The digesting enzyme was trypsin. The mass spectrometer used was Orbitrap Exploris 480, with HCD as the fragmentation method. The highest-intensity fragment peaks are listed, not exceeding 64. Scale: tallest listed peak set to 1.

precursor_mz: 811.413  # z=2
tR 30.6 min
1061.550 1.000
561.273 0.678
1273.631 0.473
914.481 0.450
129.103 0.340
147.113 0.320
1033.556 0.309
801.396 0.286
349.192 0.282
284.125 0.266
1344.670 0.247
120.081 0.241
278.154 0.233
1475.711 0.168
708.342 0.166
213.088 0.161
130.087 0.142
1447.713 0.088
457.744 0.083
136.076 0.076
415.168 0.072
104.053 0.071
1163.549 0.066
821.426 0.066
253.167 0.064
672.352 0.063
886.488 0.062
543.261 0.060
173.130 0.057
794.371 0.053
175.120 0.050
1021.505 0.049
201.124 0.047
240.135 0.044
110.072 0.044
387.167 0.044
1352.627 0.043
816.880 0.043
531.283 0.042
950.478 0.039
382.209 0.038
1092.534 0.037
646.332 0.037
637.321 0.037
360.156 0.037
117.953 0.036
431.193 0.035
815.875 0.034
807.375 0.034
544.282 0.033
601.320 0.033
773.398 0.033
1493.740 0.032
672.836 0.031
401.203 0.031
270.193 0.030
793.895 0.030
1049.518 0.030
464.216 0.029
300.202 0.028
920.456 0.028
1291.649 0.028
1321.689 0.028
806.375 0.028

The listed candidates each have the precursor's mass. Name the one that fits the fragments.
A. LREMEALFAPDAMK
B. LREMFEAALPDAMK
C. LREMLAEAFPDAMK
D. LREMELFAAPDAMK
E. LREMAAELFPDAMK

Option E: LREMAAELFPDAMK.

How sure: 0.99
Peak labels: {"104.05": "Imm-M", "120.08": "Imm-F", "129.10": "y(1)-H2O", "130.09": "y(1)-NH3", "147.11": "y(1)", "213.09": "internal PD", "253.17": "b(2)-NH3", "270.19": "b(2)", "278.15": "y(2)", "284.13": "internal PDA", "349.19": "y(3)", "360.16": "internal FPD", "382.21": "b(3)-NH3", "401.20": "b(7)++", "415.17": "internal PDAM", "431.19": "internal FPDA", "457.74": "b(8)++", "464.22": "y(4)", "531.28": "b(9)++", "543.26": "y(5)-H2O", "561.27": "y(5)", "601.32": "b(5)", "637.32": "b(11)++", "672.35": "b(6)", "672.84": "b(12)++", "708.34": "y(6)", "773.40": "a(7)", "801.40": "b(7)", "821.43": "y(7)", "886.49": "a(8)", "914.48": "b(8)", "950.48": "y(8)", "1021.51": "y(9)", "1033.56": "a(9)", "1061.55": "b(9)", "1273.63": "b(11)", "1344.67": "b(12)", "1352.63": "y(12)", "1447.71": "a(13)", "1475.71": "b(13)"}